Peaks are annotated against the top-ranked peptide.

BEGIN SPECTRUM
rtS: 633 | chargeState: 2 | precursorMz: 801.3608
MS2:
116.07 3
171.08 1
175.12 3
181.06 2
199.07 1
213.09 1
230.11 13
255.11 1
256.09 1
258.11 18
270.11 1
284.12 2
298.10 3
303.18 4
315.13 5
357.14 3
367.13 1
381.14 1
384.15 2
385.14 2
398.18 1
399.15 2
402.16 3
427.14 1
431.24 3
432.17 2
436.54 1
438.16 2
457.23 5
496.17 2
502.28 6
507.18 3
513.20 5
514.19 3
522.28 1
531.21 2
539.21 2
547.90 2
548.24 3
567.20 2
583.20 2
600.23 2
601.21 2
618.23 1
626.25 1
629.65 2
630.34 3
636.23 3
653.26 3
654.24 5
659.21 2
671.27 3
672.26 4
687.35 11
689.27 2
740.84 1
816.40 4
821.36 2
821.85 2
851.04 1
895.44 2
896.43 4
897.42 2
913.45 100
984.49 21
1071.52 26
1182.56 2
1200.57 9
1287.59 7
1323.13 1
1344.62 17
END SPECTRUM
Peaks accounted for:
175.12  y1 +R
303.18  y2 +Q
431.24  y3 +Q
502.28  y4 +A
630.34  y5 +Q
687.35  y6 +G
816.40  y7 +E
913.45  y8 +P
457.23  y8++
984.49  y9 +A
1071.52  y10 +S
1200.57  y11 +E
1287.59  y12 +S
1344.62  y13 +G
258.11  b2 +NE[+14.0157]
315.13  b3 +G
402.16  b4 +S
531.21  b5 +E
689.27  b7 +SA
895.44  y8-H2O
896.43  y8-NH3
1182.56  y11-H2O
298.10  b3-NH3
384.15  b4-H2O
385.14  b4-NH3
513.20  b5-H2O
600.23  b6-H2O
601.21  b6-NH3
671.27  b7-H2O
672.26  b7-NH3
230.11  a2
284.12  internal-PEG
Putative peptide: NE[+14.0157]GSESAPEGQAQQR
Conf.: probable
PTMs: methylation on E2; Chemical formula: C62H100N22O28; Monoisotopic mass: 1600.7077 Da; Precursor mass error: -0.4 ppm; Share of listed intensity explained: 80%; Organism: Homo sapiens

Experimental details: The sample was sourced from Homo sapiens. Experimental condition: strain: RPMI8226; material: myeloma cell line immunoprecipitate; genotype: transfected with HA-EZH2 plasmid; treatment: anti-HA immunoprecipitation (bait HA-EZH2); extract: anti-HA immunoprecipitate, SDS-PAGE gel band, trypsin digest. The sample was digested using trypsin. Fragment spectra were generated by HCD and measured on LTQ Orbitrap.